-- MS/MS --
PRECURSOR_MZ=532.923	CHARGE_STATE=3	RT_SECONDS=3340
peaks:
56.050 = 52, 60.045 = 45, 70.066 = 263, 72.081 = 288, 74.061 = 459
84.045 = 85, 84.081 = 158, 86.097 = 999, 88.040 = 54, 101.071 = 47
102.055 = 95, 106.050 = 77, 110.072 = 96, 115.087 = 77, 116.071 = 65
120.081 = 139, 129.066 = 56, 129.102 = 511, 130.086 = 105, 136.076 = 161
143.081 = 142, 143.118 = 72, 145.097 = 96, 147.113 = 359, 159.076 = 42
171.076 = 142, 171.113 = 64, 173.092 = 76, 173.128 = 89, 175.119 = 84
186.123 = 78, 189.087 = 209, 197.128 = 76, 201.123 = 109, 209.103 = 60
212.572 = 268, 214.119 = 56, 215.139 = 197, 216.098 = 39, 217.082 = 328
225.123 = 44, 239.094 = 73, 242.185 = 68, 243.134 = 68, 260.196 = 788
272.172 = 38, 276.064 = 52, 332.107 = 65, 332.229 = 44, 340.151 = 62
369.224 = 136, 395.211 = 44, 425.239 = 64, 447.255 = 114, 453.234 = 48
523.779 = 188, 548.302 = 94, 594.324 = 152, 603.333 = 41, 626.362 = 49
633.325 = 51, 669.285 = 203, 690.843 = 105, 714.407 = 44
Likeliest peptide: TDDSFKYHLDDIK
Posterior probability: 90%
PTMs: none
Chemical formula: C71H105N17O25
Backbone bonds with an ion: 5 of 12
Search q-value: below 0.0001
Protein: Alanine--tRNA ligase (ALA1, J9VWG2)
Protein positions: 544-556
Taxon: Cryptococcus neoformans
Precursor neutral mass: 1595.747 Da
Order not shown by the fragments: T1-D2, S4-H8, L9-D11
Fragment ions: 60.045 -> S immonium, 74.061 -> y1^2+, 84.081 -> K-17 immonium, 86.097 -> L/I immonium, 88.040 -> D immonium, 110.072 -> H immonium, 120.081 -> F immonium, 129.102 -> y1-18, 130.086 -> y1-17, 136.076 -> Y immonium, 147.113 -> y1, 189.087 -> a2, 217.082 -> b2, 242.185 -> y2-18, 260.196 -> y2, 332.107 -> b3, 603.333 -> y5, 633.325 -> y10^2+, 669.285 -> b11^2+, 690.843 -> y11^2+

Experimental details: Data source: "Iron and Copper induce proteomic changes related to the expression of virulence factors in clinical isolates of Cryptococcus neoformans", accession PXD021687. Organism of origin: Cryptococcus neoformans VNI. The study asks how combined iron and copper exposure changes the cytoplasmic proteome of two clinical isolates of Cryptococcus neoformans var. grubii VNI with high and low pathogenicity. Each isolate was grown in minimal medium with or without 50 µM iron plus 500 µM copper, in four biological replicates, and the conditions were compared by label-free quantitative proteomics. Conditions of this sample: strain: clinical isolate 2807 (VNI); material: cytoplasmic protein extract of yeast cells; medium: minimal medium. Proteolysis was carried out with trypsin. Instrument = Q Exactive HF.